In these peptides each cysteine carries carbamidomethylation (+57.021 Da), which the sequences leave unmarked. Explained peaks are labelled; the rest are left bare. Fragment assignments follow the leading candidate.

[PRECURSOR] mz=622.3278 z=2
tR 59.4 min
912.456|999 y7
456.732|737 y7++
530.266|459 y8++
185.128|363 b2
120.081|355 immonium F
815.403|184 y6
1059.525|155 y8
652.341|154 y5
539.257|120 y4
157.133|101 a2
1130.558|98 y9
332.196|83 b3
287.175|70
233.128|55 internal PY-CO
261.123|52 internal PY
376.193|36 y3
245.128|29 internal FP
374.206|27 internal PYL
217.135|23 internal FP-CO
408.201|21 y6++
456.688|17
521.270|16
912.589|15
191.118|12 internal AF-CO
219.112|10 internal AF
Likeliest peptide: IAFPYLYNSR
Confidence: 99%
Modified residues: none
Molecular formula: C60H86N14O15
Mass error: +1.1 ppm
Bond coverage: 7 of 9
Protein match: Pre-mRNA-splicing factor spp42 (spp42, O14187)
Position in protein: 333-342
Organism: Schizosaccharomyces pombe
Order taken from the database: N8-R10

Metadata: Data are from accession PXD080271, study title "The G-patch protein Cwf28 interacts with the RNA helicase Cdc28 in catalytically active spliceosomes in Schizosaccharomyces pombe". Source species: Schizosaccharomyces pombe. The sample: strain: h- cwf28-TAP::KanMX4; genotype: Cwf28 C-terminally TAP-tagged; material: tandem affinity purification eluate from cells; treatment: bait: Cwf28-TAP; medium: YE + 5S, 32 °C; extract: tandem affinity purification, tryptic digest. Proteolysis: trypsin. Fragmentation: HCD; instrument: LTQ Orbitrap Elite.